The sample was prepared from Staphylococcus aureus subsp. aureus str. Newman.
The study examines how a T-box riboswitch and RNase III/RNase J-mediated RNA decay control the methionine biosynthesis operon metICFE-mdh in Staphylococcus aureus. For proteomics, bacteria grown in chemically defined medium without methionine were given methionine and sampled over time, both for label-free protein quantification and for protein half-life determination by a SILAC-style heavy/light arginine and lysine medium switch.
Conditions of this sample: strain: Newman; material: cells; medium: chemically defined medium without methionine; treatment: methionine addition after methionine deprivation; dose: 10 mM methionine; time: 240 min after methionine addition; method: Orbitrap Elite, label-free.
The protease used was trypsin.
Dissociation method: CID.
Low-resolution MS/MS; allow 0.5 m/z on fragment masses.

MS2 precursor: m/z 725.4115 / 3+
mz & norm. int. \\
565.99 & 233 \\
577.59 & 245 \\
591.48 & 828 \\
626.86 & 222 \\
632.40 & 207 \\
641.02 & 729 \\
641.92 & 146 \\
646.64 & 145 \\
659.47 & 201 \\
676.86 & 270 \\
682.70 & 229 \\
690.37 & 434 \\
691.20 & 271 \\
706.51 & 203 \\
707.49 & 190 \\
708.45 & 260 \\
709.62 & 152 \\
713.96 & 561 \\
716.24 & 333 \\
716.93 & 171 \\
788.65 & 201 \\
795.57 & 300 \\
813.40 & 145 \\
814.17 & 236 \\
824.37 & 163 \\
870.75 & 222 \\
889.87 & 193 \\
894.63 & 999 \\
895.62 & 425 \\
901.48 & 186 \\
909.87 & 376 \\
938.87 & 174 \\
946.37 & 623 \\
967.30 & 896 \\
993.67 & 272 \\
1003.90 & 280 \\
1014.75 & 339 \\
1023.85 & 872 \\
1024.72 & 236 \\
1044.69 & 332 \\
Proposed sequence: KLDSSITIADHVVSPTLIHK
How sure: firm
Monoisotopic mass: 2173.2107 Da
Explained intensity: 61%
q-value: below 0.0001
From protein: Pyrimidine-nucleoside phosphorylase (pdp, Q99SC3)
Residues: 410-429
Measured neutral mass: 2173.213 Da
Fragment annotation:
ion	m/z
y6	708.45
y7	795.57
y8	894.63
y9	993.67
y10^2	565.99
y17^2	909.87
y18^2	967.30
y19^2	1023.85
b10	1044.69
b11^2	591.48
b12^2	641.02
b13^2	690.37
b17^2	889.87
b18^2	946.37
b19^2	1014.75
y6 isotope	709.62
y8 isotope	895.62